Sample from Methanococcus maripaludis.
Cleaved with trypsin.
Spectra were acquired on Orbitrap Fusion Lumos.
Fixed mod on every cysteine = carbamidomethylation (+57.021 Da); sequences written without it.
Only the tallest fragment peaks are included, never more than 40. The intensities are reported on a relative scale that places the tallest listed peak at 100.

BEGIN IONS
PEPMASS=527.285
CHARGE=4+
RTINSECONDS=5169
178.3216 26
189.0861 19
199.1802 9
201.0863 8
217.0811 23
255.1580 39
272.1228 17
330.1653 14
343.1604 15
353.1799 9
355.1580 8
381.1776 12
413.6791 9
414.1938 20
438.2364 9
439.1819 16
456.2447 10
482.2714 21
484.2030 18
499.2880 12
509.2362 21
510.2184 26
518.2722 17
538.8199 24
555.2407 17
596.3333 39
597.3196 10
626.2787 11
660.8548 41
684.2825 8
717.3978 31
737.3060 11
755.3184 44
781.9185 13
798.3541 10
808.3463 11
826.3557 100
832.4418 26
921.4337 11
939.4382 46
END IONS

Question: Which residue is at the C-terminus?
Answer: Residue: lysine (K).

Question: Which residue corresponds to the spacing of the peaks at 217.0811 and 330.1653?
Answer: Spacing 113.0842 -> leucine or isoleucine (L/I), residue mass 113.0841.

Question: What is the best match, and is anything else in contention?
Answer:
#1 SELLTELEDIYRPFRPK (prob. 99%)

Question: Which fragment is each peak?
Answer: y10++ = 660.8548, y9++ = 596.3333, y11++ = 717.3978, y13++ = 832.4418, y8++ = 538.8199, b2 = 217.0811, a2 = 189.0861, b3 = 330.1653, y12++ = 781.9185

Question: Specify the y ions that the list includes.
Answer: y8, y9, y10, y11, y12 and y13.

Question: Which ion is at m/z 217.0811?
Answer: Assignment for m/z 217.0811: b2, i.e. the first 2 residues (SE), charge 1+.